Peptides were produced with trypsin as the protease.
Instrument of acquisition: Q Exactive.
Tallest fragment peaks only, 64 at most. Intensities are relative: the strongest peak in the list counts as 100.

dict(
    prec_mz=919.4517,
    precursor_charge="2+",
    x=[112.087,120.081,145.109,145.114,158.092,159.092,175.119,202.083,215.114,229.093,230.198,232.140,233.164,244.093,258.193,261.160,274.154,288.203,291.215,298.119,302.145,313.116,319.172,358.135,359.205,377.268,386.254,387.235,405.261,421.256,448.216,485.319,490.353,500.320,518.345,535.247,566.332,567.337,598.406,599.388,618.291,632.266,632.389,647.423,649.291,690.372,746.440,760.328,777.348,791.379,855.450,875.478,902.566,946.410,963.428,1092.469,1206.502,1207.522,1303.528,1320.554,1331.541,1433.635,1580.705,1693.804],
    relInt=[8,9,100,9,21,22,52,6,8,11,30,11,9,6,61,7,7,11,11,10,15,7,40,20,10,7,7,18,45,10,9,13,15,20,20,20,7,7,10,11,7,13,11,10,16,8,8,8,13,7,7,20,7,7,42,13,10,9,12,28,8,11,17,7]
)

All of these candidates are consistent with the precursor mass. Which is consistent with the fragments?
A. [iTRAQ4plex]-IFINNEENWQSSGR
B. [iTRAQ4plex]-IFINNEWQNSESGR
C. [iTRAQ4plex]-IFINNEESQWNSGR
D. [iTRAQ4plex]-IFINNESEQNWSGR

B, [iTRAQ4plex]-IFINNEWQNSESGR.

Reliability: 0.99
Fragment matches: 145.109 (cleaved tag), 258.193 (b1), 175.119 (y1), 405.261 (b2), 963.428 (y8), 319.172 (y3), 230.198 (a1), 1320.554 (y11), 159.092 (imm(W)), 158.092 (y1-NH3), 875.478 (b6), 358.135 (NNE internal), 518.345 (b3), 535.247 (y5), 1580.705 (y13), 649.291 (y6), 302.145 (y3-NH3), 490.353 (a3), 1092.469 (y9), 777.348 (y7), 632.266 (y6-NH3), 1303.528 (y11-NH3), 229.093 (NN internal), 1433.635 (y12), 632.389 (b4), 232.140 (y2), 1206.502 (y10), 448.216 (y4), 120.081 (imm(F)), 233.164 (FI-CO internal), 760.328 (y7-NH3), 215.114 (y2-NH3), 112.087 (imm(R-NH3)), 261.160 (FI internal), 377.268 (a2), 202.083 (NS internal), 244.093 (NE internal)